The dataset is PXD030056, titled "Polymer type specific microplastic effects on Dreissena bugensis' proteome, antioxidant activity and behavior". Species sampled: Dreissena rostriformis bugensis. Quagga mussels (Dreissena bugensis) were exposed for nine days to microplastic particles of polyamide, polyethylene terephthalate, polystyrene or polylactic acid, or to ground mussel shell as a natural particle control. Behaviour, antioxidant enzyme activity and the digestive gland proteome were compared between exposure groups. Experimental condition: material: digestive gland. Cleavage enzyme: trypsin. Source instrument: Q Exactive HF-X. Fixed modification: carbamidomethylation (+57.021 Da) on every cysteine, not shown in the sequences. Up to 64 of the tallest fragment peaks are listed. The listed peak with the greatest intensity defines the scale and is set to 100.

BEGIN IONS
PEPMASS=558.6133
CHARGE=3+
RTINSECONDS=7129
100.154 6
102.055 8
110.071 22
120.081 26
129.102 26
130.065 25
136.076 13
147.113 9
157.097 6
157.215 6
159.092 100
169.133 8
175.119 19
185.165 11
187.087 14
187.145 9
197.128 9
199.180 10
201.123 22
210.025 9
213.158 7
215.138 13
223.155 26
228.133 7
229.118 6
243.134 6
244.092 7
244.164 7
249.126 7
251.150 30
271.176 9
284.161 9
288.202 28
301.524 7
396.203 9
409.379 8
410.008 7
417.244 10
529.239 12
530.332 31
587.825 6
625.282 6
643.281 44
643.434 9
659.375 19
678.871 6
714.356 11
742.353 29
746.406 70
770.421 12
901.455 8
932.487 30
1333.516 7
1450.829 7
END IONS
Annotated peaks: 102.055: imm E, 110.071: imm H, 136.076: imm Y, 159.092: imm W, 175.119: y1, 215.138: internal-EL-CO, 223.155: a2, 243.134: internal-EL, 251.150: b2, 271.176: y2-NH3, 288.202: y2, 396.203: b3-H2O, 417.244: y3, 529.239: b4, 530.332: y4, 625.282: b5-H2O, 643.281: b5, 659.375: y5, 714.356: a6, 742.353: b6, 746.406: y6, 932.487: y7
Sequence: HIYDNVWSELELR (prob. 99%)
Intensity explained: 63%; Backbone bonds with an ion: 10 of 12